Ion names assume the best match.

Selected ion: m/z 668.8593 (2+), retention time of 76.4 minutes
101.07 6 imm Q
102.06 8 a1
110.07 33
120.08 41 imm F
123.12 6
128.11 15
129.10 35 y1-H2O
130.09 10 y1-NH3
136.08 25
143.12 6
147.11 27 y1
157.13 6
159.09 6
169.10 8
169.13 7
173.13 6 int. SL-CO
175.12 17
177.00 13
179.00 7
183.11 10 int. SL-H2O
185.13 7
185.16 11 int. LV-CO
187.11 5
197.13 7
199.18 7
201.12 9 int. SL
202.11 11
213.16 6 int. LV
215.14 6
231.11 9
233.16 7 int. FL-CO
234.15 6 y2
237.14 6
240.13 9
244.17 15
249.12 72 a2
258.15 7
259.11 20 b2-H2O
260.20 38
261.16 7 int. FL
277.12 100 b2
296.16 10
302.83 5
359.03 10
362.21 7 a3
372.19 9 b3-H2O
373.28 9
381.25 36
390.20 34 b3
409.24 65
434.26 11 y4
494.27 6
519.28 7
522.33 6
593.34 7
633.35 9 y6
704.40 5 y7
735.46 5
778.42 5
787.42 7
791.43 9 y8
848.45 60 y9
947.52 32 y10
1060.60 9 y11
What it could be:
#1 [Acetyl]-SFLVGSAAQSLSK (prob. 0.70)
#2 anything else (prob. 0.30)
Precursor neutral mass: 1335.704 Da

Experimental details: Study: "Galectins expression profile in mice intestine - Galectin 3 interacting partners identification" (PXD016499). Sample: Mus musculus. Sample conditions: strain: C57BL/6; material: jejunum enterocytes. Peptides were produced with trypsin as the protease. Fragmentation was done with HCD.